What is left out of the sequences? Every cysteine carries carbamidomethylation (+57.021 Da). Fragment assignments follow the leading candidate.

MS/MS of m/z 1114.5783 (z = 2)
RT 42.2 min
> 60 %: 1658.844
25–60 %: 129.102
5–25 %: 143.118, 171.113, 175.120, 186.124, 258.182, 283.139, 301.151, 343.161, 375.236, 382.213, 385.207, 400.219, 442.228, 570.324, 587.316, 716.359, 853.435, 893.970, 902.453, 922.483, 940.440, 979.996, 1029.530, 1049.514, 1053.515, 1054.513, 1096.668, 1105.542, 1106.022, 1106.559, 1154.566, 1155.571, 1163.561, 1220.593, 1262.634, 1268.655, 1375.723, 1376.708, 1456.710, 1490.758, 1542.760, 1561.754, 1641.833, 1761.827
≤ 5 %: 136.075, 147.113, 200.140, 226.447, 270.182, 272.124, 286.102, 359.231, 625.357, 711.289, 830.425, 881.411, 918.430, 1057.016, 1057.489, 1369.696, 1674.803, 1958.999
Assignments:
y1: 175.120
y3: 375.236
y5: 587.316
y6: 716.359
y8: 902.453
y9: 1049.514
y10: 1163.561
y11: 1262.634
y12: 1375.723
y13: 1490.758
y15: 1658.844
y16^2: 893.970
y17^2: 922.483
y18: 1958.999
y18^2: 979.996
y19^2: 1029.530
b2: 171.113
b3: 270.182
b4: 385.207
b5: 442.228
b6: 570.324
b9: 853.435
b16: 1641.833
a2: 143.118
internal GK: 186.124
internal VDG: 272.124
internal DGK: 301.151
internal VDGK: 400.219
Interpretation: AVVDGKPADIVNFSVEPDVTR
Conf.: almost certain
Runners-up: none close
Mods: none | Chemical formula: C98H158N26O33 | Precursor mass error: -2.9 ppm | Bond coverage: 15 of 20 | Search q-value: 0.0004

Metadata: Recorded for this sample: organism: Mycobacterium smegmatis; material: cell lysate immunoprecipitate; treatment: anti-FLAG pull-down; time: 12 h growth. enzyme=trypsin. Mass spectrometer orbitrap, fragmentation HCD.